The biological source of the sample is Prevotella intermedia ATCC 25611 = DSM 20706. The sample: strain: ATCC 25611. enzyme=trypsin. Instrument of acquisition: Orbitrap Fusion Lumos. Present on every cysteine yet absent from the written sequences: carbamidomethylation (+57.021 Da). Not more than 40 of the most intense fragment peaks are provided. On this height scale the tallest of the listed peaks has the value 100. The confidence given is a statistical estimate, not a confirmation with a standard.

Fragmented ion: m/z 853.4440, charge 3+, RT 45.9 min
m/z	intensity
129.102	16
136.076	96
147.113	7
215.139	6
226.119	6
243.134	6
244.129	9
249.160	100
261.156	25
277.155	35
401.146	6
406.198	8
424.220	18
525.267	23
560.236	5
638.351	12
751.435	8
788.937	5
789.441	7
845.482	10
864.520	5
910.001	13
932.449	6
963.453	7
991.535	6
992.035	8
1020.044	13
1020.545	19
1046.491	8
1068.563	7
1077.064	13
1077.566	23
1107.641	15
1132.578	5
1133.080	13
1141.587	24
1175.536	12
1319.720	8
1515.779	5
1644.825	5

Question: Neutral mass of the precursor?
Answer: 2557.310 Da [(m/z − 1.00728) × 3].

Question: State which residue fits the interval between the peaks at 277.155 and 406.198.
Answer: Peak-to-peak difference 129.043; matches glutamate (E), residue mass 129.043.

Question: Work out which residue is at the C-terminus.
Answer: K (lysine).

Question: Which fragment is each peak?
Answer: 147.113 (y1 +K), 261.156 (y2 +N), 424.220 (y3 +Y), 525.267 (y4 +T), 638.351 (y5 +L), 751.435 (y6 +L), 864.520 (y7 +L), 1107.641 (y10 +GSV), 1319.720 (y12 +PN[Deamidated]), 788.937 (y14²⁺ +TR), 845.482 (y15²⁺ +I), 910.001 (y16²⁺ +E), 991.535 (y17²⁺ +Y), 1020.044 (y18²⁺ +G), 1077.064 (y19²⁺ +N), 1141.587 (y20²⁺ +E), 277.155 (b2 +YL), 406.198 (b3 +E), 129.102 (y1-H2O), 244.129 (y2-NH3), 1132.578 (y20-H2O²⁺), 1133.080 (y20-NH3²⁺), 560.236 (b5-NH3), 249.160 (a2), 215.139 (internal IT), 243.134 (internal LE), 136.076 (imm(Y)), 789.441 (y14²⁺ 13C), 992.035 (y17²⁺ 13C), 1020.545 (y18²⁺ 13C), 1077.566 (y19²⁺ 13C)

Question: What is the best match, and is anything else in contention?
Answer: YLENGYEITRPN[Deamidated]GSVLLLTYNK 0.98